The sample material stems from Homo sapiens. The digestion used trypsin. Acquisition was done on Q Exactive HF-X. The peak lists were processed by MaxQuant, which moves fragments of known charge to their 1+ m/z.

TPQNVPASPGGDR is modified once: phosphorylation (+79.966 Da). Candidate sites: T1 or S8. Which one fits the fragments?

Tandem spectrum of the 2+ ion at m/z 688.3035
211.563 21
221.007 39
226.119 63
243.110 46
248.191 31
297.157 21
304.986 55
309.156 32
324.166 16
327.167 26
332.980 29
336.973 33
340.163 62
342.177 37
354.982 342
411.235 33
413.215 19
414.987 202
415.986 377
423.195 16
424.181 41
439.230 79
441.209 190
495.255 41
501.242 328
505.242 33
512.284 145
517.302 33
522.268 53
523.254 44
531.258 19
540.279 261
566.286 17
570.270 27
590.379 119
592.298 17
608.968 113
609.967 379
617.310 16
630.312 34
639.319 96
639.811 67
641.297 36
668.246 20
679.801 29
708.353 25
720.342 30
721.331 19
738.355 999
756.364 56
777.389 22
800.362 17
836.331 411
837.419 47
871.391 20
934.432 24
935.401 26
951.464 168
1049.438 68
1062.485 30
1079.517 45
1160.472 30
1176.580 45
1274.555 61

It is S8, and not T1, that fits b4 at 441.209, b5 at 540.279 and y8 at 836.331. With the modification at S8, the peptide reads TPQNVPAS[Phospho]PGGDR.

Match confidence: 99%
Peak assignments: y8-H3PO4 738.355; y8 836.331; y5 501.242; b5 540.279; b4 441.209; y10-H3PO4 951.464; a5 512.284; p-H3PO4++ 639.319; internal PQNV 439.230; y10 1049.438; internal PQ 226.119; internal PQN 340.163; y12 1274.555; b5-H2O 522.268; y9-H3PO4 837.419; internal QN 243.110; y11-H3PO4 1079.517; y12-H3PO4 1176.580; b5-NH3 523.254; b4-NH3 424.181; internal QNV 342.177; y7-H3PO4 641.297; b3-H2O 309.156; y11-NH3 1160.472; y6-H3PO4 570.270; y9 935.401; b3 327.167; b8-H3PO4 777.389; y6 668.246; a4 413.215; b4-H2O 423.195